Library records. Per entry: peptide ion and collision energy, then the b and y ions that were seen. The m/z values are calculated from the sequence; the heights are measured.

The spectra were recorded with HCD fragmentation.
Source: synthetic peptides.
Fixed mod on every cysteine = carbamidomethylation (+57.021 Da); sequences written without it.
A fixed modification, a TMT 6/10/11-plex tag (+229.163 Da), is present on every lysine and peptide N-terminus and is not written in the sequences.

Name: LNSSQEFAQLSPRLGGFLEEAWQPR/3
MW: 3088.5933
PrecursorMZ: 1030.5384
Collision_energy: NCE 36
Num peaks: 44
175.119 16 y1
272.172 47 y2
343.254 66 b1
400.230 14 y3
457.297 33 b2
544.329 19 b3
586.310 13 y4
631.361 18 b4
657.347 61 y5
759.420 31 b5
786.389 42 y6
828.436 32 y14²⁺
844.452 21 b13²⁺
871.952 21 y15²⁺
888.462 100 b6
900.994 5 b14²⁺
915.432 13 y7
928.494 14 y16²⁺
929.505 6 b15²⁺
958.015 5 b16²⁺
992.524 13 y17²⁺
1028.042 12 y18²⁺
1035.531 33 b7
1088.092 14 b18²⁺
1101.576 56 y19²⁺
1106.568 51 b8
1152.613 48 b19²⁺
1166.098 15 y20²⁺
1175.584 8 y9
1217.134 79 b20²⁺
1230.127 18 y21²⁺
1232.606 14 y10
1234.627 44 b9
1252.653 72 b21²⁺
1273.643 27 y22²⁺
1289.627 48 y11
1317.159 39 y23²⁺
1345.692 28 b22²⁺
1347.711 21 b10
1374.180 74 y24²⁺
1402.711 28 y12
1409.722 27 b23²⁺
1434.743 19 b11
1458.248 19 b24²⁺

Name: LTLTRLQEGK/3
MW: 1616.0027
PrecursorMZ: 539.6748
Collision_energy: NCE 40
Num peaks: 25
217.152 3 y2²⁺
343.254 43 b1
345.703 1 y4²⁺
376.276 21 y1
407.771 24 b5²⁺
433.297 100 y2
444.302 52 b2
480.295 5 y6²⁺
528.342 5 b7²⁺
530.819 7 y7²⁺
557.386 56 b3
562.340 67 y3
587.361 12 y8²⁺
592.864 13 b8²⁺
621.374 6 b9²⁺
637.885 43 y9²⁺
658.434 22 b4
690.398 41 y4
803.482 30 y5
927.619 2 b6
1055.677 1 b7
1060.631 2 y7
1184.720 1 b8
1241.741 2 b9
1274.763 2 y9

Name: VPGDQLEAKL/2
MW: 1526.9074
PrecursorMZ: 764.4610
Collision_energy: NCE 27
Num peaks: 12
329.239 100 b1
489.360 3 y2
560.397 7 y3
598.340 19 b4
600.345 40 y9²⁺
689.440 3 y4
698.914 14 b9²⁺
802.524 2 y5
839.482 1 b6
930.582 10 y6
968.525 3 b7
1199.683 43 y9

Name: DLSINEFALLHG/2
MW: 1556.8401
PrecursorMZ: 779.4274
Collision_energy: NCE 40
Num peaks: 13
213.098 96 y2
326.182 11 y3
329.190 4 y6²⁺
345.197 24 b1
458.281 18 b2
545.313 50 b3
658.397 36 b4
772.440 43 b5
900.457 4 y8
901.483 100 b6
1048.551 35 b7
1119.588 40 b8
1232.672 9 b9

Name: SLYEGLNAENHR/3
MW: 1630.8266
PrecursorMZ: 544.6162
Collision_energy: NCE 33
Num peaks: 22
175.119 16 y1
213.614 2 y3²⁺
278.135 2 y4²⁺
312.178 9 y2
313.654 10 y5²⁺
317.202 8 b1
370.675 16 y6²⁺
426.221 25 y3
427.217 8 y7²⁺
430.286 51 b2
455.728 5 y8²⁺
555.263 31 y4
593.350 50 b3
626.300 41 y5
722.392 26 b4
740.343 64 y6
779.414 100 b5
853.427 3 y7
892.498 14 b6
910.449 8 y8
1006.541 3 b7
1039.492 2 y9

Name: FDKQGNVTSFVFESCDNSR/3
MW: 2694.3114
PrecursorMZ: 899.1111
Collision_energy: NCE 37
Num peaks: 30
175.119 16 y1
262.151 6 y2
376.194 65 y3
377.239 8 b1
425.265 8 b3²⁺
489.295 14 b4²⁺
491.221 8 y4
492.266 42 b2
517.805 12 b5²⁺
574.827 100 b6²⁺
624.361 34 b7²⁺
651.252 8 y5
674.885 42 b8²⁺
718.401 49 b9²⁺
738.284 36 y6
791.935 37 b10²⁺
841.469 26 b11²⁺
867.326 20 y7
915.004 10 b12²⁺
977.582 3 b4
979.525 5 b13²⁺
1014.395 45 y8
1102.534 16 y17²⁺
1103.056 12 b15²⁺
1113.463 19 y9
1148.646 7 b6
1160.570 4 b16²⁺
1261.107 6 b18²⁺
1347.563 16 y11
1448.611 12 y12

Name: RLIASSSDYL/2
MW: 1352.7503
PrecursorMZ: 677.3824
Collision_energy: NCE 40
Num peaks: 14
132.102 7 y1
295.165 8 y2
385.758 2 b5²⁺
386.271 6 b1
429.274 8 b6²⁺
472.790 4 b7²⁺
499.355 2 b2
530.303 100 b8²⁺
611.835 3 b9²⁺
612.439 3 b3
683.477 3 b4
770.509 2 b5
857.541 2 b6
1059.600 30 b8

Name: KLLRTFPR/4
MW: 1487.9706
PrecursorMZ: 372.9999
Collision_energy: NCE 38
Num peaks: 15
136.589 2 y2²⁺
175.119 93 y1
210.124 2 y3²⁺
272.172 100 y2
294.218 64 b1²⁺
323.904 20 b4³⁺
338.698 5 y5²⁺
350.760 84 b2²⁺
357.587 16 b5³⁺
395.240 10 y6²⁺
406.609 7 b6³⁺
407.302 48 b3²⁺
419.240 41 y3
451.782 20 y7²⁺
520.288 64 y4

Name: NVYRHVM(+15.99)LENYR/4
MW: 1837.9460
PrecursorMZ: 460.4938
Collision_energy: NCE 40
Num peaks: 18
175.119 46 y1
300.506 11 b5³⁺
333.529 2 b6³⁺
338.182 19 y2
344.213 27 b1
381.727 78 b4²⁺
382.541 4 b7³⁺
420.236 7 b8³⁺
443.282 24 b2
450.256 100 b5²⁺
452.225 41 y3
499.790 45 b6²⁺
573.308 10 b7²⁺
581.268 33 y4
606.345 16 b3
694.352 18 y5
762.446 26 b4
899.505 3 b5

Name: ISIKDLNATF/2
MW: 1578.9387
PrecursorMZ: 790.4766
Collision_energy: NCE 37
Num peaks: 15
166.086 3 y1
267.134 4 y2
343.254 20 b1
430.286 18 b2
508.331 100 b5²⁺
543.370 9 b3
564.873 17 b6²⁺
621.895 85 b7²⁺
657.413 39 b8²⁺
707.937 20 b9²⁺
1015.655 10 b5
1037.583 10 y7
1150.667 4 y8
1237.699 21 y9
1242.782 6 b7

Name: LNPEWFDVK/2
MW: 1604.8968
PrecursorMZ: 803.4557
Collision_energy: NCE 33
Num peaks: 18
343.254 65 b1
376.276 43 y1
457.297 98 b2
475.344 100 y2
554.350 3 b3
575.311 3 y7²⁺
590.371 19 y3
632.332 2 y8²⁺
683.393 23 b4
737.440 19 y4
869.472 10 b5
923.519 16 y5
1016.540 5 b6
1052.561 3 y6
1131.567 29 b7
1149.614 31 y7
1230.636 5 b8
1263.657 13 y8